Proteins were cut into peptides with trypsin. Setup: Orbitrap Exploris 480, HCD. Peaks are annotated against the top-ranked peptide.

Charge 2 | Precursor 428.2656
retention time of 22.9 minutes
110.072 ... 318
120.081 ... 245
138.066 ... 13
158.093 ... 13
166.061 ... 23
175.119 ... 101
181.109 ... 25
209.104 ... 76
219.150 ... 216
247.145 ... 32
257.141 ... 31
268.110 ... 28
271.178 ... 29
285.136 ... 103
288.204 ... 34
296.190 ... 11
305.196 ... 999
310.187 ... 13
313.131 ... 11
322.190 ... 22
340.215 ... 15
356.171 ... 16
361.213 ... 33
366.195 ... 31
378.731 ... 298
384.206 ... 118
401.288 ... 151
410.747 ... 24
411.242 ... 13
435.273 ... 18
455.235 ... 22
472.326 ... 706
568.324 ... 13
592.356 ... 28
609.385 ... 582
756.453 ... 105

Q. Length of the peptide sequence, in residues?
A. A total of 7 residues.

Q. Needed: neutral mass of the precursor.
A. Applying (m/z − 1.00728) × 2 yields 854.517 Da.

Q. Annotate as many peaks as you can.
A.
175.119: y1+
288.204: y2+
401.288: y3+
472.326: y4+
609.385: y5+
305.196: y5++
756.453: y6+
378.731: y6++
247.145: b2+
384.206: b3+
568.324: b5+
158.093: y1-NH3+
271.178: y2-NH3+
592.356: y5-NH3+
366.195: b3-H2O+
219.150: a2+
181.109: HA-CO internal
209.104: HA internal
257.141: FH-CO internal
285.136: FH internal
322.190: HAI internal
356.171: FHA internal
435.273: HAIL internal
110.072: H immonium
120.081: F immonium

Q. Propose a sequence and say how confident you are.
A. VFHAILR
Chance of being right: 0.99

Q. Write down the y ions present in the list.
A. y1, y2, y3, y4, y5 and y6.

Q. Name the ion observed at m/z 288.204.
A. That peak, m/z 288.204, is y2+: the last 2 residues (LR), charge 1+.